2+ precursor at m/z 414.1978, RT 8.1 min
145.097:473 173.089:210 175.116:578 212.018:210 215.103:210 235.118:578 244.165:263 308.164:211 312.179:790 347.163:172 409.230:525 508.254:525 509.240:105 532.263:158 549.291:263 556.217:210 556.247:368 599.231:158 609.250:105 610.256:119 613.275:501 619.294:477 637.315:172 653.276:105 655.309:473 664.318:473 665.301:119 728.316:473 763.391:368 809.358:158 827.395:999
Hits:
1) VDGM(ox)PHR	90%
Mods: oxidation on M4
Elemental formula: C33H54N12O11S
Precursor mass error: +6.6 ppm
Share of listed intensity explained: 50%
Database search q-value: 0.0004
Order not shown by the fragments: none
Annotation:
y1 175.116
b2 215.103
y2 312.179
y3 409.230
y5-CH4SO 549.291
y4 556.247
y5 613.275
b6 653.276
y6-CH4SO 664.318
y6 728.316
precursor 827.395

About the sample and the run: Sample details: organism: Mycobacterium bovis BCG; medium: Sauton medium; extract: SDS-PAGE gel band, in-gel trypsin digest. Digest: trypsin. The mass spectrometer was TripleTOF 5600.